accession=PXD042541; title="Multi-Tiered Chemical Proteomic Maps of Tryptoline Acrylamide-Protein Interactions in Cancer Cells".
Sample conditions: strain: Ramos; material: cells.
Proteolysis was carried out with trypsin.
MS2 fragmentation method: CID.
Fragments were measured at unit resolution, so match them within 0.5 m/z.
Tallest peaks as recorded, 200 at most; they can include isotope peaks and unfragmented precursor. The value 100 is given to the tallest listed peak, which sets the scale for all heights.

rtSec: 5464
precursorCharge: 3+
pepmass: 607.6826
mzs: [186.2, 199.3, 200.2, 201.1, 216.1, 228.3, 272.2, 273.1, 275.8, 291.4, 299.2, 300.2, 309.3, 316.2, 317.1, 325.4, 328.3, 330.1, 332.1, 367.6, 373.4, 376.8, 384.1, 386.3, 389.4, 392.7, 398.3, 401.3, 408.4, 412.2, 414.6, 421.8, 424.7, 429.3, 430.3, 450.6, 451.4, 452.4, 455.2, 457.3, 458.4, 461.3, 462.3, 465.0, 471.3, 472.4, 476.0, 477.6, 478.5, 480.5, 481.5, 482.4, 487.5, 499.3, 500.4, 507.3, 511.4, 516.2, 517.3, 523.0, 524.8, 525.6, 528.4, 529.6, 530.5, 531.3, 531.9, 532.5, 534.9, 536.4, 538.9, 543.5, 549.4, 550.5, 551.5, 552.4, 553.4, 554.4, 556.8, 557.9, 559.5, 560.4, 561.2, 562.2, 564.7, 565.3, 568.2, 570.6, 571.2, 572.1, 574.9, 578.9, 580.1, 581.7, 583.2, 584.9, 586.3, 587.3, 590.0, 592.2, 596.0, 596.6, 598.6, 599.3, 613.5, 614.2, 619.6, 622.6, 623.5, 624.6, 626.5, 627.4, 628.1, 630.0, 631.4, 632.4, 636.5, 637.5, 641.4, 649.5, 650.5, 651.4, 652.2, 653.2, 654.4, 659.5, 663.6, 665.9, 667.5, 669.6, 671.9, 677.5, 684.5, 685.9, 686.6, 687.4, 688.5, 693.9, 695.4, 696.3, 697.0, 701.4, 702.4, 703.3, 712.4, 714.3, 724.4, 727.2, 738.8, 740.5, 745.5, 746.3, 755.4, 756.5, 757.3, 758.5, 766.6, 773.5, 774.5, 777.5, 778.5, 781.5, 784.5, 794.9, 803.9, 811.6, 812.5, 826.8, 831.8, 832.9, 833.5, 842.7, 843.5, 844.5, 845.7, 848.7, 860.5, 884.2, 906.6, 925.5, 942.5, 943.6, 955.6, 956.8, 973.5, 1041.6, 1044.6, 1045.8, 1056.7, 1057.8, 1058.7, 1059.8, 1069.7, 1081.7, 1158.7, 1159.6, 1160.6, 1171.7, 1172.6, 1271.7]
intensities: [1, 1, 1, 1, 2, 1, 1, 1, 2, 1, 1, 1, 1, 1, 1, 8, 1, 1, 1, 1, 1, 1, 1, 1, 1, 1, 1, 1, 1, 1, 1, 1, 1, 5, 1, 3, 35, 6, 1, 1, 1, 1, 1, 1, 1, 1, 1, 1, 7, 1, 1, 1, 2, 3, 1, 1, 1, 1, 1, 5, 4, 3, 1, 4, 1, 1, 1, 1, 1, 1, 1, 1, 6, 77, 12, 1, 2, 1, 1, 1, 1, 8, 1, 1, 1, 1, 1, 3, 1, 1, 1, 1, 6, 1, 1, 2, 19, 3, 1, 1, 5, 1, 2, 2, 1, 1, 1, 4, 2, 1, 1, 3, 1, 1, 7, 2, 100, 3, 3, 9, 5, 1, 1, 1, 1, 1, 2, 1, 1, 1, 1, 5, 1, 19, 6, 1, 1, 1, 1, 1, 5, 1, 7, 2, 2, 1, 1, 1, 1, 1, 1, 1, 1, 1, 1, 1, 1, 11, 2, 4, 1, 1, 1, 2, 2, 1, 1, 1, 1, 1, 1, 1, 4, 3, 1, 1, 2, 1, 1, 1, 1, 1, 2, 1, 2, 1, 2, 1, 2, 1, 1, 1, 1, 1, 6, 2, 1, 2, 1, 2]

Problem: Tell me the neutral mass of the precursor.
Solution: 1820.026 Da. Working: subtract the proton mass 1.00728 from the m/z, then multiply by 3.

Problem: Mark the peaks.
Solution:
- y1 +K[+304.2071], 451.4
- y2 +V, 550.5
- y4 +NI, 777.5
- y9^2, 596.0
- y11^2 +MA, 697.0
- b4, 429.3
- b5 +M, 560.4
- b7 +AA, 702.4
- b8 +A, 773.5
- b9 +S, 860.5
- b10^2 +I, 487.5
- b11 +A, 1044.6
- b11^2, 523.0
- b12 +N, 1158.7
- b12^2, 580.1
- b13^2 +I, 636.5
- b14^2 +V, 685.9
- y10-H2O^2, 622.6
- b9-NH3, 843.5
- b10-H2O^2, 478.5
- b13-H2O^2, 627.4
- b4 isotope, 430.3
- y1 isotope, 452.4
- y2 isotope, 551.5
- b5 isotope, 561.2
- b7 isotope, 703.3
- b8 isotope, 774.5
- y4 isotope, 778.5
- b12 isotope, 1159.6

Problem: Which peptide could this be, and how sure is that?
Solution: {"SQNVMAAASIANIVK[+304.2071]": 0.99}